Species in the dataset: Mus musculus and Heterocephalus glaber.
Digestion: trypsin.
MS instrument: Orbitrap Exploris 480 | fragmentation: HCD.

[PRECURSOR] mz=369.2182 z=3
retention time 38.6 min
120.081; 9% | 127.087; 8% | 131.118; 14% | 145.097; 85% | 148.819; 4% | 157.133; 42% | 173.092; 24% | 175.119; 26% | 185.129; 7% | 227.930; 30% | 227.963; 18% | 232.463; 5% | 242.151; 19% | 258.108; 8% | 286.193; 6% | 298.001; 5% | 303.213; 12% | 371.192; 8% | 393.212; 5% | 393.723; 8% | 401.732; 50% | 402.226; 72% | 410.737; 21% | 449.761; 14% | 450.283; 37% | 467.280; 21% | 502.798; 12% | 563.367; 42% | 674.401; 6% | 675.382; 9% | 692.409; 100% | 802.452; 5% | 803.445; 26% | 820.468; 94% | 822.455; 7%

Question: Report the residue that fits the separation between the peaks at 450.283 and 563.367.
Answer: gap=113.084; residue=leucine or isoleucine (L/I); residue mass=113.084

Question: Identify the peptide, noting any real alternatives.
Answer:
  TAIQELFKR, 99%

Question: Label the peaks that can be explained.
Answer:
120.081 imm(F)
145.097 a2
157.133 internal AI-28
173.092 b2
175.119 y1
185.129 internal AI
242.151 internal IQ
258.108 internal QE
303.213 y2
371.192 internal IQE
401.732 y6-18^2
402.226 y6-17^2
410.737 y6^2
450.283 y3
467.280 y7^2
502.798 y8^2
563.367 y4
674.401 y5-18
675.382 y5-17
692.409 y5
802.452 y6-18
820.468 y6

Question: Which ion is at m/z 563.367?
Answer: Ion: y4. m/z: 563.367. Corresponds to the last 4 residues (LFKR), charge 1+.

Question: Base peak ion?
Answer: The signal at m/z 692.409 is annotated y5: the last 5 residues (ELFKR), charge 1+.

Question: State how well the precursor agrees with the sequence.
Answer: The m/z should be 369.2170 in theory, so the error is +3.3 ppm.